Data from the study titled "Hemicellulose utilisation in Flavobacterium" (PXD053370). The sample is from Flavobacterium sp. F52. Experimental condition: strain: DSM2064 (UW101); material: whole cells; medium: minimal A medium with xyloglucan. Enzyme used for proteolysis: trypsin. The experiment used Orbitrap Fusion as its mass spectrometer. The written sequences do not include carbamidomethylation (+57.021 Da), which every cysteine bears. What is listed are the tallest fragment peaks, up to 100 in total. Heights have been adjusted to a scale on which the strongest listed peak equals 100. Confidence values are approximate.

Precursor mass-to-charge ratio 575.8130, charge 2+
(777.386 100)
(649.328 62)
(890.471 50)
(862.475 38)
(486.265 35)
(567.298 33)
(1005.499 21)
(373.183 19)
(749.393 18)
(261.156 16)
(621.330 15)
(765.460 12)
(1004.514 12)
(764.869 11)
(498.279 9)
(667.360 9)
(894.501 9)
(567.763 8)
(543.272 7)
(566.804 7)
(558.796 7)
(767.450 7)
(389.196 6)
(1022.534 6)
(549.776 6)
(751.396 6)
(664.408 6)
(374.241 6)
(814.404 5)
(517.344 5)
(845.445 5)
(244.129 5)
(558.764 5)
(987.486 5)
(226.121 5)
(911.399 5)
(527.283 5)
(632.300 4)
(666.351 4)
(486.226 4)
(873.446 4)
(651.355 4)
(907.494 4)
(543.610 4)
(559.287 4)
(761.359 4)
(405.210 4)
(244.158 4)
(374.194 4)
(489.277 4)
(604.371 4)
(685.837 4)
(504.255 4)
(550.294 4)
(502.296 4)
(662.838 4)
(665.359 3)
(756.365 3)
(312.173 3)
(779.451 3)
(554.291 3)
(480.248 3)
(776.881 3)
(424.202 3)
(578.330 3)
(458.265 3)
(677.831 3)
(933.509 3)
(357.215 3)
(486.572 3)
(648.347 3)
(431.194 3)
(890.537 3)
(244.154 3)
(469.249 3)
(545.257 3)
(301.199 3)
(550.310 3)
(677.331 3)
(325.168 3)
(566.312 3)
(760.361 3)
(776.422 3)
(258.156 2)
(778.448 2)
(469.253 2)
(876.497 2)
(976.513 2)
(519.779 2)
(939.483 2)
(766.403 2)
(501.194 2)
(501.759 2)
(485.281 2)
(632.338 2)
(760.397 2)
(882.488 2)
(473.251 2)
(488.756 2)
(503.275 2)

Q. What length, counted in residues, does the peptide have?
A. Its length is 9 residues.

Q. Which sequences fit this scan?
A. RTDLYQINK
Probability correct: 0.99
Also possible: -

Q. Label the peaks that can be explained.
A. 261.156 (y2); 374.241 (y3); 502.296 (y4); 665.359 (y5); 778.448 (y6); 258.156 (b2); 373.183 (b3); 486.265 (b4); 649.328 (b5); 325.168 (b5^2); 777.386 (b6); 389.196 (b6^2); 890.471 (b7); 1004.514 (b8); 244.129 (y2-NH3); 357.215 (y3-NH3); 976.513 (y8-H2O); 488.756 (y8-H2O^2); 632.300 (b5-NH3); 760.361 (b6-NH3); 873.446 (b7-NH3); 987.486 (b8-NH3); 621.330 (a5); 749.393 (a6); 862.475 (a7); 566.804 (precursor-H2O^2); 567.298 (precursor-NH3^2); 405.210 (int. LYQ)